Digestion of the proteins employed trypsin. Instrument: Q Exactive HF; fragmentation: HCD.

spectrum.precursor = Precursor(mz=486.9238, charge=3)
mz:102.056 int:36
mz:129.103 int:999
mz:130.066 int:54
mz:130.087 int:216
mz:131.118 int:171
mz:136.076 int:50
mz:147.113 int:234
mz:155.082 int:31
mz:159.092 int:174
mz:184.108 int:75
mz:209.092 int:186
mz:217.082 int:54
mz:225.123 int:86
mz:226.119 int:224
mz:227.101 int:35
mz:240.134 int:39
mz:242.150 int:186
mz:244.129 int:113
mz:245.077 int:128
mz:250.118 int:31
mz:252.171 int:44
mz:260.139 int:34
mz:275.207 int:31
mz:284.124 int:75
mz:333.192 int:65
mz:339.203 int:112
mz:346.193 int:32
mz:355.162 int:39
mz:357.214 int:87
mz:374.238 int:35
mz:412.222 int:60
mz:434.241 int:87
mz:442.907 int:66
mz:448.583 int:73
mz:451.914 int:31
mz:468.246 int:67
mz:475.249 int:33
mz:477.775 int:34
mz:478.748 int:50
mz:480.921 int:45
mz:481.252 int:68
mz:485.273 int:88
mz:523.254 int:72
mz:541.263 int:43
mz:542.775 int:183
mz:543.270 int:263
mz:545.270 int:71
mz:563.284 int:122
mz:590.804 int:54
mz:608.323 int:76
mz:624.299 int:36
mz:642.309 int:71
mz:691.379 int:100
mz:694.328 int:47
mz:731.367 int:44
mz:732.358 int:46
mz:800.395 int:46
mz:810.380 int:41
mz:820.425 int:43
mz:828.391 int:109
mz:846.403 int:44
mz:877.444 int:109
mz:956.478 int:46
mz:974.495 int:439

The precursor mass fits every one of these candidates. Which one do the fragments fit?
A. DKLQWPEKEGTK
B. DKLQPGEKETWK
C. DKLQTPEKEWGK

Answer: B

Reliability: 0.99
What each peak is: 147.113 (y1+); 333.192 (y2+); 434.241 (y3+); 563.284 (y4+); 691.379 (y5+); 346.193 (y5++); 820.425 (y6+); 877.444 (y7+); 974.495 (y8+); 608.323 (y10++); 448.583 (y11+++); 244.129 (b2+); 357.214 (b3+); 485.273 (b4+); 129.103 (y1-H2O+); 130.087 (y1-NH3+); 545.270 (y4-H2O+); 956.478 (y8-H2O+); 478.748 (y8-H2O++); 542.775 (y9-H2O++); 543.270 (y9-NH3++); 226.119 (b2-H2O+); 227.101 (b2-NH3+); 339.203 (b3-H2O+); 468.246 (b4-NH3+); 480.921 (prec-H2O+++); 481.252 (prec-NH3+++); 155.082 (internal PG); 242.150 (internal LQ); 284.124 (internal PGE); 412.222 (internal PGEK); 541.263 (internal PGEKE); 642.309 (internal PGEKET); 102.056 (imm(E)); 159.092 (imm(W))